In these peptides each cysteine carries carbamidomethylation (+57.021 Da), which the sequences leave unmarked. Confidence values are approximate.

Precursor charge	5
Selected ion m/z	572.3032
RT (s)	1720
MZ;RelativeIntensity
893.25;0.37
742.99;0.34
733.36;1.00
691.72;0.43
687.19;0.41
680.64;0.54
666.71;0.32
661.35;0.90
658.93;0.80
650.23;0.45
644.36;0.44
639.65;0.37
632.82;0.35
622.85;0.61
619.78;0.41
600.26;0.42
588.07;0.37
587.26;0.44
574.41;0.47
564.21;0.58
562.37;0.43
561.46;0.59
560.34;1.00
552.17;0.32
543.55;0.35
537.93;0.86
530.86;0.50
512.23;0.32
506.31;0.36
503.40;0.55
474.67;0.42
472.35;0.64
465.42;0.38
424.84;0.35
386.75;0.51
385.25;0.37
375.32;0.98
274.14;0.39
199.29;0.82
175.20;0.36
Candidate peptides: {"ILGNHGVDHMVVGKRPGQTAETGQTVR": "confident, 99%"}
Calculated monoisotopic mass: 2856.4777 Da | Share of listed intensity explained: 34% | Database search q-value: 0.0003 | Protein: UDP-N-acetylglucosamine 1-carboxyvinyltransferase (murA, A9W480) | Neutral mass: 2856.480 Da
Assigned peaks:
175.20 → y(1)
274.14 → y(2)
375.32 → y(3)
503.40 → y(4)
560.34 → y(5)
661.35 → y(6)
472.35 → b(9) 2+
537.93 → b(10) 2+
199.29 → a(2)
574.41 → b(6)-H2O or y(11) 2+

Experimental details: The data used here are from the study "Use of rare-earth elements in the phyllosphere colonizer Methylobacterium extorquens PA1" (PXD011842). Organism(s): Methylorubrum extorquens PA1. Conditions of this sample: strain: PA1; material: bacterial cells. Protease: trypsin. For these measurements the instrument was Orbitrap Fusion and fragmentation was done by HCD. Fragments were measured at unit resolution, so match them within 0.5 m/z.